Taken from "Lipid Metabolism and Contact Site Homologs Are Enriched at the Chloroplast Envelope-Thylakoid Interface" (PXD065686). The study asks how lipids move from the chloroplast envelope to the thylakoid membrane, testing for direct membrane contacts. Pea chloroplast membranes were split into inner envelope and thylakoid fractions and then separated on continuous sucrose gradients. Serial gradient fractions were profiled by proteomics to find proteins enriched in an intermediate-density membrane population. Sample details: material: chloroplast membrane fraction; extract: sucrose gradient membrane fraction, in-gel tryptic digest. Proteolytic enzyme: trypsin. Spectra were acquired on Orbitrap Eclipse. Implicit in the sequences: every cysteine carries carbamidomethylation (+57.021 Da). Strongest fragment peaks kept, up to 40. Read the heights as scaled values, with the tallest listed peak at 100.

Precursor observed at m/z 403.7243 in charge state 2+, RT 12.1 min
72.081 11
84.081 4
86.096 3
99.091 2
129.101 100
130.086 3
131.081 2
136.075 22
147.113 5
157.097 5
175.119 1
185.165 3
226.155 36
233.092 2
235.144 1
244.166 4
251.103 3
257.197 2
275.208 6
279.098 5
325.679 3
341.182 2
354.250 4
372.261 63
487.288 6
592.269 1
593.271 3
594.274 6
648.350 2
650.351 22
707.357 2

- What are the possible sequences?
  GVYDPKK
Match confidence: 99%

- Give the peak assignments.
  147.113	y1
275.208	y2
372.261	y3
487.288	y4
650.351	y5
325.679	y5^2
157.097	b2
130.086	y1-NH3
257.197	y2-H2O
354.250	y3-H2O
235.144	y4-H2O^2
129.101	a2
226.155	internal PK
251.103	internal YD-CO
279.098	internal YD
341.182	internal DPK
72.081	immonium V
84.081	immonium K-NH3
136.075	immonium Y

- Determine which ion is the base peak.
  For m/z 129.101, the assignment is a2: the first 2 residues (GV), charge 1+, minus CO.

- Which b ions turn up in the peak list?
  b2.